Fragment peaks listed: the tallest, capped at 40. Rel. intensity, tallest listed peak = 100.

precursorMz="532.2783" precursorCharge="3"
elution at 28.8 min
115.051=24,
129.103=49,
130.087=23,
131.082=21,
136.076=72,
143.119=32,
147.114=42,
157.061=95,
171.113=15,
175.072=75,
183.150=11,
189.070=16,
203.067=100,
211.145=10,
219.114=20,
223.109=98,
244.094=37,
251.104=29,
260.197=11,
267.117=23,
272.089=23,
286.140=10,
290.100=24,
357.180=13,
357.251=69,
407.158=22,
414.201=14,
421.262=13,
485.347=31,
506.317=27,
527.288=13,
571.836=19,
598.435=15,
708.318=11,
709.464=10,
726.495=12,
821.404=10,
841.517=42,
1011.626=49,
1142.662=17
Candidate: SDSYMGLDQIKPLK (prob. 0.99)
Precursor mass error: +3.6 ppm | Bonds covered: 11 of 13 | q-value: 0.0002 | Protein's organism: Homo sapiens
Fragment ions: 129.103 -> y1-H2O, 130.087 -> y1-NH3, 136.076 -> Imm-Y, 143.119 -> int(GL-CO), 147.114 -> y1, 171.113 -> int(GL), 175.072 -> a2, 183.150 -> int(PL-CO), 189.070 -> int(MG), 203.067 -> b2, 211.145 -> int(PL), 223.109 -> int(SY-CO), 244.094 -> int(DQ), 251.104 -> int(SY), 260.197 -> y2, 272.089 -> b3-H2O, 286.140 -> int(GLD), 290.100 -> b3, 357.180 -> int(LDQ), 357.251 -> y3, 414.201 -> int(GLDQ), 421.262 -> y7++, 485.347 -> y4, 506.317 -> y9++, 571.836 -> y10++, 598.435 -> y5, 709.464 -> y6-NH3, 726.495 -> y6, 841.517 -> y7, 1011.626 -> y9, 1142.662 -> y10

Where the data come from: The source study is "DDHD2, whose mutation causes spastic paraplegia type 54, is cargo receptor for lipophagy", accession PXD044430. Sampled organism(s): Homo sapiens. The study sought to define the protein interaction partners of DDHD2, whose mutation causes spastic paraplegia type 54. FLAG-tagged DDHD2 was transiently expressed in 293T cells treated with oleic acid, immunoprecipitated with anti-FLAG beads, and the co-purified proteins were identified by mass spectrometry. The sample: strain: 293T; material: cell lysate; genotype: FLAG-DDHD2 overexpression; treatment: oleic acid; extract: anti-FLAG immunoprecipitation. Proteins were cut into peptides with trypsin. Mass spectrometer: Orbitrap Fusion Lumos. Fragmentation method: HCD.